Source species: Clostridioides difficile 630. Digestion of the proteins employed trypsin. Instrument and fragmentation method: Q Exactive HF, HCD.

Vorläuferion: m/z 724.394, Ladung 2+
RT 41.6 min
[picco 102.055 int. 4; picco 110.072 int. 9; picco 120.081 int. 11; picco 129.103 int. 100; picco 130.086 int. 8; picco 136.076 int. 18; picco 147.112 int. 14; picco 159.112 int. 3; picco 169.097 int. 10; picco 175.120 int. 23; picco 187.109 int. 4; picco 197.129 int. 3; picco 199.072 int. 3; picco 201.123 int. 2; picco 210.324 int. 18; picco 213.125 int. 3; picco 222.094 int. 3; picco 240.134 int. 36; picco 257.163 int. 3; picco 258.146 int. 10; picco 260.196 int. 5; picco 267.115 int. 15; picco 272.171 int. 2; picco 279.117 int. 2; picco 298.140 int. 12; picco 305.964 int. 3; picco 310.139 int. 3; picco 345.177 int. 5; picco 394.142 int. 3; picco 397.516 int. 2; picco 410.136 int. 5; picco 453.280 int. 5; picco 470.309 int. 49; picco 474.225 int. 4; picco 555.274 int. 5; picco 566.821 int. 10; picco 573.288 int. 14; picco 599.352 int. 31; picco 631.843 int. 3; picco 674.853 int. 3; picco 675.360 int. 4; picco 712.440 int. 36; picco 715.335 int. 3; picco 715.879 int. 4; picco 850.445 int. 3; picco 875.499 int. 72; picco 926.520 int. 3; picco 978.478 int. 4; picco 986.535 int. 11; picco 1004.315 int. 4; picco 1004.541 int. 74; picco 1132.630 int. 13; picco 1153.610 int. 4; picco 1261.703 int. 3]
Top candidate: VSEKEYIEPVVR (secure)
Modifications: none
Formula: C65H106N16O21
Calculated mass: 1446.7718 Da
Bonds covered: 9 of 11
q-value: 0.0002
Taxon: Clostridioides difficile
Observed mass: 1446.773 Da
Stretches of unproven order: P9-V11
Fragment assignments:
175.12 y1
470.31 y4
599.35 y5
712.44 y6
875.50 y7
1004.54 y8
1132.63 y9
566.82 y9++
674.85 y11++
187.11 b2
573.29 b5
978.48 b8
257.16 y2-NH3
453.28 y4-NH3
986.54 y8-H2O
169.10 b2-H2O
298.14 b3-H2O
555.27 b5-H2O
159.11 a2
715.88 prec-NH3++
197.13 PV internal
240.13 EK-H2O internal
258.15 EK internal
345.18 SEK internal
102.06 E immonium
136.08 Y immonium
675.36 y11++ isotope